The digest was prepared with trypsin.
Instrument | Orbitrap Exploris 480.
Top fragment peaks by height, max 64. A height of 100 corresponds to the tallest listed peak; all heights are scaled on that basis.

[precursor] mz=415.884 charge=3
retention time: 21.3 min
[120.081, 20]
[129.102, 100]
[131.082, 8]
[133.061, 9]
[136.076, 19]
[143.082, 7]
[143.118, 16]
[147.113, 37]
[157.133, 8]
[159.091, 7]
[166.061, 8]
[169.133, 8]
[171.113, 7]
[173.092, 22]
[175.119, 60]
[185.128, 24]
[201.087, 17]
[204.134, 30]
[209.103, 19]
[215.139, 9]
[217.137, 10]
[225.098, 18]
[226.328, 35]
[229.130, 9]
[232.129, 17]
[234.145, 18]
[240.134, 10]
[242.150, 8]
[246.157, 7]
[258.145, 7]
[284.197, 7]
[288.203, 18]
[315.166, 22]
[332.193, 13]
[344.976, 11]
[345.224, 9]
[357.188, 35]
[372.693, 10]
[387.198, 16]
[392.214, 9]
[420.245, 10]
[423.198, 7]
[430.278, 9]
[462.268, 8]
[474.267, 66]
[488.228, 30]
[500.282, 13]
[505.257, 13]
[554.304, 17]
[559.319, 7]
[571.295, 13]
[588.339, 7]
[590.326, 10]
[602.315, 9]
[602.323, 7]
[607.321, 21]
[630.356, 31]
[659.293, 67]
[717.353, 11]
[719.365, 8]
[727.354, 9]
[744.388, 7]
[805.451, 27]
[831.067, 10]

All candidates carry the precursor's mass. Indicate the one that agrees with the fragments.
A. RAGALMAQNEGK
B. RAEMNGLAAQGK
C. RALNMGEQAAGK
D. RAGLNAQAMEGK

B (RAEMNGLAAQGK). Series b and y, matched ions: 2 for A, 7 for B, 3 for C and 2 for D.

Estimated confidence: 0.99
Explained peaks:
129.102,y1-H2O
147.113,y1
204.134,y2
242.150,int. GLA
315.166,y3-NH3
332.193,y3
357.188,b3
474.267,y5
488.228,b4
659.293,b6